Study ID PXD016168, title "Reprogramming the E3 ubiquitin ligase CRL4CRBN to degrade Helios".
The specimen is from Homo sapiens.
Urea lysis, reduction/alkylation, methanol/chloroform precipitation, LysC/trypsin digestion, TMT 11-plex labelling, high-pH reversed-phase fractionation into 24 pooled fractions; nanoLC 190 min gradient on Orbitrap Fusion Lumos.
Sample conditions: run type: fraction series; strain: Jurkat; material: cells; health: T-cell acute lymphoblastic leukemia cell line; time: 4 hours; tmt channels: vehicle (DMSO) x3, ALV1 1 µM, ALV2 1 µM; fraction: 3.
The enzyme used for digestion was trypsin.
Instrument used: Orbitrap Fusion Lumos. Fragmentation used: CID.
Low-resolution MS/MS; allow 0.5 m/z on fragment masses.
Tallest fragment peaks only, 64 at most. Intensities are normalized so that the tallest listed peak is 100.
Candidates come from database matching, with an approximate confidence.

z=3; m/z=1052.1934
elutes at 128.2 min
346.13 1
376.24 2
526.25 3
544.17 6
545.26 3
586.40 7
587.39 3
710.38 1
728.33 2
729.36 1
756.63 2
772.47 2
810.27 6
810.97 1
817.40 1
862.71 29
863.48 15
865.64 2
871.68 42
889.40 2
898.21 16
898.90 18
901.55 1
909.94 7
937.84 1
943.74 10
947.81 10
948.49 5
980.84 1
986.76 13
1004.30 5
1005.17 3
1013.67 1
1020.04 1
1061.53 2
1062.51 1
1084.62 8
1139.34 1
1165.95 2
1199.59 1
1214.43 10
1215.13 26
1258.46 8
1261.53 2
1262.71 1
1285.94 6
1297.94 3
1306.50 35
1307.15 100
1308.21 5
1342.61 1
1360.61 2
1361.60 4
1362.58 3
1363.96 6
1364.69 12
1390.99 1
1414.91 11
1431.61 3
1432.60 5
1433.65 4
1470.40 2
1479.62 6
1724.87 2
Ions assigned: 1306.50 (y21 2+); 862.71 (y13 2+); 898.21 (y14 2+); 1214.43 (y19 2+); 947.81 (y15 2+); 586.40 (y3); 544.17 (b5); 1363.96 (y22 2+); 1004.30 (y16 2+); 1431.61 (b13); 526.25 (b5-H2O); 587.39 (y3 M+1); 545.26 (b5 M+1); 1360.61 (b12); 772.47 (y5)
Match: VVETDPSPYC(+57.02)IVAPDTVIHC(+57.02)EGEPIK(+229.16) (99%)
Modified residues: carbamidomethylation on C10, carbamidomethylation on C20 and a TMT 6/10/11-plex tag on K26 | Elemental formula: C136[13C]4H221N32[15N]O45S2 | Calculated mass: 3153.5565 Da | Error: +0.6 ppm | Bond coverage: 9 of 25 | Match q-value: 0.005 | Source protein: Transitional endoplasmic reticulum ATPase (VCP, P55072) | Position in protein: 165-190 | Observed mass: 3153.558 Da | Order taken from the database: V1-T4, P6-S7, P8-C10, P14-E21, G22-E23, P24-K26